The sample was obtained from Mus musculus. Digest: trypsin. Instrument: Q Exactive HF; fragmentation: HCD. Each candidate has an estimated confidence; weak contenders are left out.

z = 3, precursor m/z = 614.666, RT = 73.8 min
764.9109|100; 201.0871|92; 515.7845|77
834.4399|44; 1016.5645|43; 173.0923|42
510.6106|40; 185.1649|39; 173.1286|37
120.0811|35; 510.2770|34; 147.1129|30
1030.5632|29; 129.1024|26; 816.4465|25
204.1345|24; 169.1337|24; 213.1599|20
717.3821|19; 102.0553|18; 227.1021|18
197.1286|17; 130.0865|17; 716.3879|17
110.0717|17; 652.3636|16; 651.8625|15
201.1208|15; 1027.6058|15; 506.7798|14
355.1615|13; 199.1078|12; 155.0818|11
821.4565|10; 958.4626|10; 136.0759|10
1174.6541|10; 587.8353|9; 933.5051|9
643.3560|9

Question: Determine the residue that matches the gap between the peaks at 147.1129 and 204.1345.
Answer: Observed difference: 57.0216. Matching residue: glycine (G). Residue mass: 57.0215.

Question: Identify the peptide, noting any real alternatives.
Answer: AEIPEQFGPIRTVAEGK [99%]

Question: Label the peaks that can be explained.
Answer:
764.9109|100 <y(14)++>; 201.0871|92 <b(2)>; 515.7845|77 <n/a>
834.4399|44 <n/a>; 1016.5645|43 <n/a>; 173.0923|42 <a(2)>
510.6106|40 <y(14)+++ M+1>; 185.1649|39 <n/a>; 173.1286|37 <n/a>
120.0811|35 <F immonium>; 510.2770|34 <y(14)+++>; 147.1129|30 <y(1)>
1030.5632|29 <n/a>; 129.1024|26 <y(1)-H2O>; 816.4465|25 <n/a>
204.1345|24 <y(2)>; 169.1337|24 <n/a>; 213.1599|20 <n/a>
717.3821|19 <n/a>; 102.0553|18 <E immonium>; 227.1021|18 <internal PE>
197.1286|17 <n/a>; 130.0865|17 <y(1)-NH3>; 716.3879|17 <y(13)++>
110.0717|17 <n/a>; 652.3636|16 <y(12)++ M+1>; 651.8625|15 <y(12)++>
201.1208|15 <n/a>; 1027.6058|15 <n/a>; 506.7798|14 <n/a>
355.1615|13 <internal PEQ>; 199.1078|12 <internal PE-CO>; 155.0818|11 <internal GP>
821.4565|10 <y(15)++>; 958.4626|10 <n/a>; 136.0759|10 <n/a>
1174.6541|10 <y(11)>; 587.8353|9 <y(11)++>; 933.5051|9 <n/a>
643.3560|9 <y(12)-NH3++>